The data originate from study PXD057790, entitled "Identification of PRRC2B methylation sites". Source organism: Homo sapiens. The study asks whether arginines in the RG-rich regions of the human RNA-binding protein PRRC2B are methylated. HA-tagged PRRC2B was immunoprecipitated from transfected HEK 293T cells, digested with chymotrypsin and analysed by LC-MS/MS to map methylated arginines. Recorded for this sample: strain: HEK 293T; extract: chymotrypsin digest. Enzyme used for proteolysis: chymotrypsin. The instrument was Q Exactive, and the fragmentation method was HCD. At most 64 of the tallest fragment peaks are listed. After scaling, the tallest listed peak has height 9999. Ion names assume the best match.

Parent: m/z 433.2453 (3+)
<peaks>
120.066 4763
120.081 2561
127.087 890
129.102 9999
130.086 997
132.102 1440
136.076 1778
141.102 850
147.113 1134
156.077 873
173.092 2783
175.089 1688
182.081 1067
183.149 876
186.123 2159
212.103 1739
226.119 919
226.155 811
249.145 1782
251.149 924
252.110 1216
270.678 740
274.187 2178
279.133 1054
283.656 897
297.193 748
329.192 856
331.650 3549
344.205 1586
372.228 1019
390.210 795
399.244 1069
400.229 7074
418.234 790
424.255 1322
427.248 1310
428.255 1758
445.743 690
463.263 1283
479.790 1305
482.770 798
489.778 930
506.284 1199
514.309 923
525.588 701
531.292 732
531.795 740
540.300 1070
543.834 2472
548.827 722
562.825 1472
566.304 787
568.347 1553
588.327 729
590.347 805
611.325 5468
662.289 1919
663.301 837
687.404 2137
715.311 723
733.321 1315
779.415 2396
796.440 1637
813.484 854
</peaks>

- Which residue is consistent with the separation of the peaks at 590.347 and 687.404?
  The match is proline (P): gap 97.057, residue mass 97.053.

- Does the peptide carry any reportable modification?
  Negative.

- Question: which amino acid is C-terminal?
  Threonine, symbol T.

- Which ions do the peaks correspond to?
  400.229,b4
611.325,b6
120.066,y1
779.415,b8
687.404,y7
249.145,b5^2+
344.205,y7^2+
568.347,int(PAKATV)
540.300,b11^2+
489.778,b10^2+
329.192,b3
590.347,y6
390.210,b8^2+
297.193,int(PAK)
531.795,b11-H2O^2+ M+1
531.292,b11-H2O^2+
445.743,b9-NH3^2+

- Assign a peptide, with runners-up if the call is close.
  TRAAPNPAKATVT - 99%

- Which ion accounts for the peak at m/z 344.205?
  m/z 344.205 corresponds to y7^2+, i.e. the last 7 residues (PAKATVT), charge 2+.

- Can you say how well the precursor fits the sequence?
  The m/z calculates to 433.2456, so the error is -0.7 ppm.

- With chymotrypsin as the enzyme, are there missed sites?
  Missed cleavages: none.